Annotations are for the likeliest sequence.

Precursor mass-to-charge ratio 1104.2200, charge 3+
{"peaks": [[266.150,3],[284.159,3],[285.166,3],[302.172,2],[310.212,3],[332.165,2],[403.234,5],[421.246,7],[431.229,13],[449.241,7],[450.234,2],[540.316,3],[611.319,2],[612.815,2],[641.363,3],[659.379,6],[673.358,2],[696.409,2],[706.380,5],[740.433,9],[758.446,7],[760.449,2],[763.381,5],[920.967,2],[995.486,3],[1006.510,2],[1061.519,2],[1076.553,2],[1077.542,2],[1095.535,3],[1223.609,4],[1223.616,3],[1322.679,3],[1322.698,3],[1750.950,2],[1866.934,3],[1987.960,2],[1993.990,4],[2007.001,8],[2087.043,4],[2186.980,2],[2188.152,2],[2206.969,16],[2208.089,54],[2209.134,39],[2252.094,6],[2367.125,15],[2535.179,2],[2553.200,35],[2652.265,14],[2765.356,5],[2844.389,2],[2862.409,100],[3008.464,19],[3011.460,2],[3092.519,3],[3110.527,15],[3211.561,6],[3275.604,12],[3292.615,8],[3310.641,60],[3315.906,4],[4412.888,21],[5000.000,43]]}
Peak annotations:
| m/z | ion |
|---|---|
| 284.159 | b3-H2O |
| 302.172 | b3 |
| 310.212 | int(PIV) |
| 421.246 | a4 |
| 431.229 | b4-H2O |
| 449.241 | b4 |
| 611.319 | int(PIVWD) |
| 641.363 | b6-H2O |
| 659.379 | b6 |
| 740.433 | b7-H2O |
| 758.446 | b7 |
| 763.381 | y6 |
| 1076.553 | y9 |
| 1223.616 | y10 |
| 1322.679 | y11 |
| 1866.934 | y16 |
| 2252.094 | y19 |
| 2367.125 | y20 |
| 2535.179 | y21-H2O |
| 2553.200 | y21 |
| 2652.265 | y22 |
| 2765.356 | y23 |
| 2844.389 | y24-H2O |
| 2862.409 | y24 |
| 3092.519 | y26-H2O |
| 3110.527 | y26 |
| 3211.561 | y27 |
| 3310.641 | prec |
Putative IDs:
* VTTFPIVWDEQQSTDQLVFAELTEEEKK [very high]
Modifications: none; Elemental formula: C149H228N34O51; Calculated monoisotopic mass: 3309.6293 Da; Precursor mass error: +2.7 ppm; Matched intensity: 54%; Cleavages seen: 14 of 27; Residues the ladder does not order: E10-Q12, S13-L17, A20-L22, T23-K28

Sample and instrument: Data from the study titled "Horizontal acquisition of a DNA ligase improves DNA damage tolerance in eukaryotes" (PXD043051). The specimen is from Adineta vaga. Sample conditions: material: whole animal soluble protein extract. Protease for the digest: trypsin. Acquisition was done on timsTOF Pro.